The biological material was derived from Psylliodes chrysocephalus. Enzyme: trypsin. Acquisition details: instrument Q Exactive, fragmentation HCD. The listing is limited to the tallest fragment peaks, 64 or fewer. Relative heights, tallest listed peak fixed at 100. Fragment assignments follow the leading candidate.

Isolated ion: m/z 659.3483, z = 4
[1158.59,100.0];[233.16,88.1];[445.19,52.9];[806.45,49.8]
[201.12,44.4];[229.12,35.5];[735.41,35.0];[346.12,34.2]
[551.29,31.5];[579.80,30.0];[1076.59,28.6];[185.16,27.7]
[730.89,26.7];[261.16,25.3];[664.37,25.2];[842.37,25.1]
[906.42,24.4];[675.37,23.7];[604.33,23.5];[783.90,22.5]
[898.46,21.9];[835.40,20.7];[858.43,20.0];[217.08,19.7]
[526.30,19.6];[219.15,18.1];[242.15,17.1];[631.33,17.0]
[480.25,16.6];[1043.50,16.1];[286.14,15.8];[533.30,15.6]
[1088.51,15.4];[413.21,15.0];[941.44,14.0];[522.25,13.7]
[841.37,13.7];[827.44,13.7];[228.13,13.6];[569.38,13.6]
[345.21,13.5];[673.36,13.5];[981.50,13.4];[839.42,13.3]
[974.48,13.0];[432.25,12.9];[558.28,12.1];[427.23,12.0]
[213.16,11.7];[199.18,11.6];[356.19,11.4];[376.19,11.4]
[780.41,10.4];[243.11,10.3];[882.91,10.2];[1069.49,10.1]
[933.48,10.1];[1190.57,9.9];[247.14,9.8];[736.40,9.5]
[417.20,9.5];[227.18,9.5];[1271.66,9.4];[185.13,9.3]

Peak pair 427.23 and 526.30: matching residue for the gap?
The residue mass of valine (V) is 99.07, which matches the gap of 99.07.

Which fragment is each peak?
480.25 (y4) | 551.29 (y5) | 664.37 (y6) | 735.41 (y7) | 806.45 (y8) | 783.90 (y16^2+) | 981.50 (y20^2+) | 228.13 (b2) | 356.19 (b3) | 427.23 (b4) | 526.30 (b5) | 673.36 (b6) | 827.44 (b8) | 858.43 (b17^2+) | 839.42 (y17-NH3^2+) | 243.11 (internal-QGG) | 413.21 (internal-NQAV)

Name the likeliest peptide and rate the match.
{"INQAVFPGLQGGPHNNAIAAIATTMK": "high, 99%"}

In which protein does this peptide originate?
Serine hydroxymethyltransferase (PSYICH_LOCUS1901, A0A9P0CFD9), residues 311 to 336.

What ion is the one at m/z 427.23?
You are looking at b4 at m/z 427.23, which corresponds to the first 4 residues (INQA), charge 1+.